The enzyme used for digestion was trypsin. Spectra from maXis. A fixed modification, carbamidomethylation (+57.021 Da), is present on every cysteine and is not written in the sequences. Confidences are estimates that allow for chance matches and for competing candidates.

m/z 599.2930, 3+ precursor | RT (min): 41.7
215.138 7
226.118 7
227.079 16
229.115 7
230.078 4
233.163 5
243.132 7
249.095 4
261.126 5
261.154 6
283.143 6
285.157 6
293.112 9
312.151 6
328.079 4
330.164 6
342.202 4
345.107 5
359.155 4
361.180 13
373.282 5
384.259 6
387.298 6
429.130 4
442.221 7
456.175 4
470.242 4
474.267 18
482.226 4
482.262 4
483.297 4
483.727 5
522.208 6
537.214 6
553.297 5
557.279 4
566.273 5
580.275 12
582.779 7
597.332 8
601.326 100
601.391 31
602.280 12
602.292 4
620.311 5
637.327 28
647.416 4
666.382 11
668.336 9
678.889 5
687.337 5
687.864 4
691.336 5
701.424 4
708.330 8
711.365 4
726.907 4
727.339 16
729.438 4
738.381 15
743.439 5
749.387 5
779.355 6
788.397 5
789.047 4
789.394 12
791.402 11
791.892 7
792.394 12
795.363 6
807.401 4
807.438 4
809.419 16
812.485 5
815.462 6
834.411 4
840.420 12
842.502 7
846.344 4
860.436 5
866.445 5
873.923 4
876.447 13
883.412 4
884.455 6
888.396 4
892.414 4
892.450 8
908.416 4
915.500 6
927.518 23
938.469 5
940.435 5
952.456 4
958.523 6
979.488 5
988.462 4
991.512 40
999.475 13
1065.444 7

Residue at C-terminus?
R, arginine.

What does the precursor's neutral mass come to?
1794.857 Da, obtained as 3 × (m/z − 1.00728).

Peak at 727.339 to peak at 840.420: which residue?
Observed 113.081, residue mass 113.084, matched to leucine or isoleucine (L/I).

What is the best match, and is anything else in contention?
VVEHDFIM(+15.99)ATYLADR
Assignment confidence: firm

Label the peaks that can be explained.
  361.18 y3 +ADR
  474.27 y4 +L
  637.33 y5 +Y
  738.38 y6 +T
  809.42 y7 +A
  566.27 y14^3+
  580.28 b5
  727.34 b6 +F
  840.42 b7 +I
  620.31 y5-NH3
  791.40 y7-H2O
  792.39 y7-NH3
  892.45 y8-CH4SO